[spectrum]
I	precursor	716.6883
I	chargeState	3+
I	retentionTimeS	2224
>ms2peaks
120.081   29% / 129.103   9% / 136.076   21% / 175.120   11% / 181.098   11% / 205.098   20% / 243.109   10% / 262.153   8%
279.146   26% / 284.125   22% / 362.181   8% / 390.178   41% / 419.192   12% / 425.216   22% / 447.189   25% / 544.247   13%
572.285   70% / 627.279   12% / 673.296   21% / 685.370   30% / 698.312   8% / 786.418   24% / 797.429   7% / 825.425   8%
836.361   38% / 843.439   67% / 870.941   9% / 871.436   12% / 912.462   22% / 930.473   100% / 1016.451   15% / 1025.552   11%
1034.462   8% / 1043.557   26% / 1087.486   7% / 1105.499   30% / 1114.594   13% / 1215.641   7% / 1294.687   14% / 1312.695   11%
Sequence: FGGQPGEYPTALSGTIFYSR (prob. 99%)
Chemical formula: C99H142N24O30
Monoisotopic mass: 2147.0324 Da
Precursor error: +5.0 ppm
Explained intensity: 90%
Backbone bonds with an ion: 15 of 19
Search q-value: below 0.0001
Taxon: Methanococcus maripaludis
Order not shown by the fragments: F1-G2, G3-Q4, P5-E7
Matched peaks:
| m/z | ion |
|---|---|
| 175.120 | y1 |
| 262.153 | y2 |
| 425.216 | y3 |
| 572.285 | y4 |
| 685.370 | y5 |
| 786.418 | y6 |
| 843.439 | y7 |
| 930.473 | y8 |
| 1043.557 | y9 |
| 1114.594 | y10 |
| 1215.641 | y11 |
| 1312.695 | y12 |
| 205.098 | b2 |
| 390.178 | b4 |
| 673.296 | b7 |
| 836.361 | b8 |
| 1034.462 | b10 |
| 1105.499 | b11 |
| 825.425 | y7-H2O |
| 912.462 | y8-H2O |
| 1025.552 | y9-H2O |
| 1294.687 | y12-H2O |
| 870.941 | y16-H2O²⁺ |
| 871.436 | y16-NH3²⁺ |
| 1016.451 | b10-H2O |
| 1087.486 | b11-H2O |
| 362.181 | a4 |
| 243.109 | int(GGQ) |
| 284.125 | int(PGE) |
| 447.189 | int(PGEY) |
| 544.247 | int(PGEYP) |
| 120.081 | imm. F |
| 136.076 | imm. Y |

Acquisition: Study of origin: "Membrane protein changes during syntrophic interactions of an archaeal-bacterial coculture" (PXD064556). The study covers Nitratidesulfovibrio vulgaris str. Hildenborough and Methanococcus maripaludis S2. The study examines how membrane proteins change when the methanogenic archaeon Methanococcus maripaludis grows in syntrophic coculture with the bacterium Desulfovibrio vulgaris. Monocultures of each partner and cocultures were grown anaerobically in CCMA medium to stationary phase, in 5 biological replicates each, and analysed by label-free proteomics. Recorded for this sample: material: whole cells; medium: CCMA medium, anaerobic, 37 °C; time: stationary phase. The peptides result from digestion with trypsin. Fragmentation by HCD; spectra measured on Orbitrap Exploris 480.